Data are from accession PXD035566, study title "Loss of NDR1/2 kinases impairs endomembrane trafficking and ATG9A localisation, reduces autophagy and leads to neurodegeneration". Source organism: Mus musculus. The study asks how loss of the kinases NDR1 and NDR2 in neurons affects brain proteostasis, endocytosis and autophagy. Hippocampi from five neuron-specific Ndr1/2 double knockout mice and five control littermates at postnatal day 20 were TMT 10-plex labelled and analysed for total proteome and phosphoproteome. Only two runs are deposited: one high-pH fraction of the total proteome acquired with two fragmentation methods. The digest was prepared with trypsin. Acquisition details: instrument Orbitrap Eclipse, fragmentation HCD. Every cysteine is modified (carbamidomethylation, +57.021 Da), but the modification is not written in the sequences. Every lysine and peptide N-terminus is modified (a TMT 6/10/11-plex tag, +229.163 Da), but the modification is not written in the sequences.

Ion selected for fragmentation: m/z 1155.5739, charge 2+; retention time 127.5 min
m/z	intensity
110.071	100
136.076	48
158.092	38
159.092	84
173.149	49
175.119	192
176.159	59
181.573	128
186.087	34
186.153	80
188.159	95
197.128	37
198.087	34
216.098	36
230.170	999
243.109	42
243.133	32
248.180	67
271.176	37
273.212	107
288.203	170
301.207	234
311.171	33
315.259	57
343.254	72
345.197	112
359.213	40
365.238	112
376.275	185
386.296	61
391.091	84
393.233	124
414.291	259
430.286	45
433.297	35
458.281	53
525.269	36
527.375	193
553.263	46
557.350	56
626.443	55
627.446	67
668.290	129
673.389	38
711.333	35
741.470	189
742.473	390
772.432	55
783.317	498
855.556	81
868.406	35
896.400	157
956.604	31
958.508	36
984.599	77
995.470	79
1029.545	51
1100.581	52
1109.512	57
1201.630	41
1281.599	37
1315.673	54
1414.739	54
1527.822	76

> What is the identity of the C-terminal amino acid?
R (arginine).

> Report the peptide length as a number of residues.
Residues: 18.

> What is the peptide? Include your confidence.
YCDDIVNTAAWGGQLELR
Probability: 0.99

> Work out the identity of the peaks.
175.119 [y1], 288.203 [y2], 772.432 [y7], 958.508 [y8], 1029.545 [y9], 1100.581 [y10], 1201.630 [y11], 1315.673 [y12], 1414.739 [y13], 1527.822 [y14], 393.233 [b1], 553.263 [b2], 668.290 [b3], 783.317 [b4], 896.400 [b5], 995.470 [b6], 1109.512 [b7], 1281.599 [b9], 158.092 [y1-NH3], 271.176 [y2-NH3], 365.238 [a1], 525.269 [a2], 868.406 [a5], 243.109 [int(GGQ)], 391.091 [int(CDD)], 136.076 [immonium Y], 159.092 [immonium W], 230.170 [cleaved tag]

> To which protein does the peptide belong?
Deubiquitinase OTUD6B (Otud6b, Q8K2H2), residues 216 to 233.

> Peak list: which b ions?
b1, b2, b3, b4, b5, b6, b7 and b9.